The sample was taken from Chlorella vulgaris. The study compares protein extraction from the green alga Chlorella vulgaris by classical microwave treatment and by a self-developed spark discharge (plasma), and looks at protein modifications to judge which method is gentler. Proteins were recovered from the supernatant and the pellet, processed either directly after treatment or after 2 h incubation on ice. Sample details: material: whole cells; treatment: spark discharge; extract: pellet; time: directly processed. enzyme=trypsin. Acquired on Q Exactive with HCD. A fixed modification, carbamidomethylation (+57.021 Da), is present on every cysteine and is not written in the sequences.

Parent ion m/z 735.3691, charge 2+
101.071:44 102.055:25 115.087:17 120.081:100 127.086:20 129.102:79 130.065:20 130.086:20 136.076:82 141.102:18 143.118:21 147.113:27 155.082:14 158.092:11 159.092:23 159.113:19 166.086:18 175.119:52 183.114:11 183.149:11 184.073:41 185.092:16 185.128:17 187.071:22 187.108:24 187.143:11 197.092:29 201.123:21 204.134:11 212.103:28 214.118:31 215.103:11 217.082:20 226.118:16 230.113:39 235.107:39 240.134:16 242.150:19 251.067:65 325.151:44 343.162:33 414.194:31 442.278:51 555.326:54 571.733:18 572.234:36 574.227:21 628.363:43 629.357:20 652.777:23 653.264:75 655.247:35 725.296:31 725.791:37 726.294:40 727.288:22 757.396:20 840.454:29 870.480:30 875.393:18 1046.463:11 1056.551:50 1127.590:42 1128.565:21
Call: (ac)-ATQAGELEWPVAR
Estimated confidence: 99%
Lower-ranked matches: -
Modifications: acetylation on the N-terminus; Mass error: -5.0 ppm; Bond coverage: 8 of 12; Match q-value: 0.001; Protein match: Alanine--tRNA ligase (D9Q98_002898, A0A9D4YZP9); Protein positions: 2-14; Protein's organism: Chlorella vulgaris; Neutral mass: 1468.724 Da
Fragment annotation:
101.071 44 immonium Q
102.055 25 immonium E
115.087 17 n/a
120.081 100 n/a
127.086 20 n/a
129.102 79 n/a
130.065 20 n/a
130.086 20 n/a
136.076 82 n/a
141.102 18 n/a
143.118 21 n/a
147.113 27 n/a
155.082 14 n/a
158.092 11 y1-NH3
159.092 23 immonium W
159.113 19 n/a
166.086 18 n/a
175.119 52 y1
183.114 11 n/a
183.149 11 n/a
184.073 41 n/a
185.092 16 n/a
185.128 17 n/a
187.071 22 n/a
187.108 24 a2
187.143 11 n/a
197.092 29 b2-H2O
201.123 21 n/a
204.134 11 n/a
212.103 28 n/a
214.118 31 n/a
215.103 11 b2
217.082 20 n/a
226.118 16 n/a
230.113 39 n/a
235.107 39 n/a
240.134 16 n/a
242.150 19 n/a
251.067 65 n/a
325.151 44 b3-H2O
343.162 33 b3
414.194 31 b4
442.278 51 y4
555.326 54 n/a
571.733 18 n/a
572.234 36 n/a
574.227 21 n/a
628.363 43 y5
629.357 20 n/a
652.777 23 n/a
653.264 75 n/a
655.247 35 n/a
725.296 31 n/a
725.791 37 n/a
726.294 40 n/a
727.288 22 n/a
757.396 20 y6
840.454 29 n/a
870.480 30 y7
875.393 18 n/a
1046.463 11 n/a
1056.551 50 y9
1127.590 42 y10
1128.565 21 n/a